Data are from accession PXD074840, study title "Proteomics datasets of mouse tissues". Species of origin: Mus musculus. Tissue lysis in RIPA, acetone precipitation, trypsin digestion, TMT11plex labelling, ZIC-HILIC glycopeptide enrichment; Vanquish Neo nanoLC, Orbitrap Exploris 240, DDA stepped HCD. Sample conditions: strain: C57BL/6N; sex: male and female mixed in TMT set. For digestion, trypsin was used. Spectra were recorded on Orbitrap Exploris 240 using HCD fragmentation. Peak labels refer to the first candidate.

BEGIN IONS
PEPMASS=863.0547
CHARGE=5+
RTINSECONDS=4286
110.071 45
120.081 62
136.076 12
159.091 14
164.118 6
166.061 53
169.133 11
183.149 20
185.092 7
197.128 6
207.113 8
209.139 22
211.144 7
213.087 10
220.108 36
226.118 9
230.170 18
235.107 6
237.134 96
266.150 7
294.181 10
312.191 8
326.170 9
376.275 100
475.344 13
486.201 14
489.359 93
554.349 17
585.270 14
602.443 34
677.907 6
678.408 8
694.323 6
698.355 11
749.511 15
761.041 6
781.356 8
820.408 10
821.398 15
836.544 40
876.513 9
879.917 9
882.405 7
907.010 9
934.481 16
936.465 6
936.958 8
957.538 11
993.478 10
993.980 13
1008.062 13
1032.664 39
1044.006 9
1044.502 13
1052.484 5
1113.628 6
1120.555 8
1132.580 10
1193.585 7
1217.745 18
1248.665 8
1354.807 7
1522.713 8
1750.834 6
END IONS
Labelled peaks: 110.071 (imm H), 120.081 (imm F), 159.091 (imm W), 169.133 (internal-PV-CO), 183.149 (internal-PL-CO), 185.092 (internal-PD-CO), 197.128 (internal-PV), 207.113 (internal-SF-CO), 209.139 (a2), 211.144 (internal-PL), 213.087 (internal-PD), 226.118 (internal-QP), 230.170 (tag ion), 235.107 (internal-SF), 237.134 (b2), 294.181 (internal-TPL-H2O), 312.191 (internal-TPL), 326.170 (internal-PDL), 376.275 (y1), 486.201 (internal-PDLC[Carbamidomethyl]), 489.359 (y2), 585.270 (internal-PDLC[Carbamidomethyl]V), 602.443 (y3), 677.907 (y10^2), 678.408 (y10^2 iso1), 698.355 (internal-PDLC[Carbamidomethyl]VI), 749.511 (y4), 821.398 (b7), 836.544 (y5), 879.917 (b15^2), 907.010 (y15^2), 934.481 (b8), 936.465 (b16^2), 957.538 (y16^2), 993.478 (b17^2), 993.980 (b17^2 iso1), 1008.062 (y17^2), 1032.664 (y7), 1044.006 (b18^2), 1044.502 (b18^2 iso1), 1120.555 (b9), 1217.745 (y9), 1354.807 (y10)
ID: VHPDLC[Carbamidomethyl]VIWVDAHTDINTPLTTSSGNLHGQPVSFLLK[TMT6plex] (prob. 99%)
Chemical formula: C191[13C]4H305N50[15N]O57S; Theoretical neutral mass: 4310.2361 Da; Error: +0.2 ppm; Explained intensity: 78%; Bonds covered: 19 of 36; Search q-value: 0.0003; Species: Mus musculus